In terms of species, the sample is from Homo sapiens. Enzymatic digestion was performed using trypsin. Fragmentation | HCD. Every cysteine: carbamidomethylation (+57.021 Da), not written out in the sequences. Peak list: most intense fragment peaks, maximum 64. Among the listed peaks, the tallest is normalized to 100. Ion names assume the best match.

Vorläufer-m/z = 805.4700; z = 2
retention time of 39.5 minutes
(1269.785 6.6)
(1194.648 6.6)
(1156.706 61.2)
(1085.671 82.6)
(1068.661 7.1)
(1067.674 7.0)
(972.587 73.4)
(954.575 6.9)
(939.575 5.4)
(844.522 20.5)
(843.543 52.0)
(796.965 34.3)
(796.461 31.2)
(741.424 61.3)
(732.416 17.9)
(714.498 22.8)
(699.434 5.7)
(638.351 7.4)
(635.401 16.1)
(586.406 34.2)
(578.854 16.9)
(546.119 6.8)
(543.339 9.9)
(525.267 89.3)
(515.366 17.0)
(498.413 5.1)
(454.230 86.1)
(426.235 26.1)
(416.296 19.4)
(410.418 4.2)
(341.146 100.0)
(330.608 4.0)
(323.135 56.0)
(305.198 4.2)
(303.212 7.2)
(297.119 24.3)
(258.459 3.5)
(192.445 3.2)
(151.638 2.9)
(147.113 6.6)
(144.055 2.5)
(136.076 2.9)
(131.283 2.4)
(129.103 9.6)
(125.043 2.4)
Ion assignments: 129.103 [y1-H2O] | 147.113 [y1] | 303.212 [y2] | 323.135 [b3-H2O] | 341.146 [b3] | 416.296 [y3] | 426.235 [a4] | 454.230 [b4] | 515.366 [y4] | 525.267 [b5] | 543.339 [y9^2+] | 578.854 [y10^2+] | 586.406 [y5] | 635.401 [y11^2+] | 638.351 [b6] | 699.434 [y12^2+] | 714.498 [y6] | 732.416 [b13^2+] | 796.461 [precursor-H2O^2+] | 796.965 [precursor-NH3^2+] | 843.543 [y7] | 954.575 [y8-H2O] | 972.587 [y8] | 1085.671 [y9] | 1156.706 [y10] | 1194.648 [b11] | 1269.785 [y11]
Putative peptide: (-17.03)-QTQLALEEKAVLRK
Assignment confidence: 0.99
Mods: cyclisation to pyroglutamate on the N-terminus
Elemental formula: C71H124N20O22
Theoretical neutral mass: 1608.9199 Da
Protein's organism: Homo sapiens
Neutral mass: 1608.925 Da
Residues whose order the peaks leave open: Q1-T2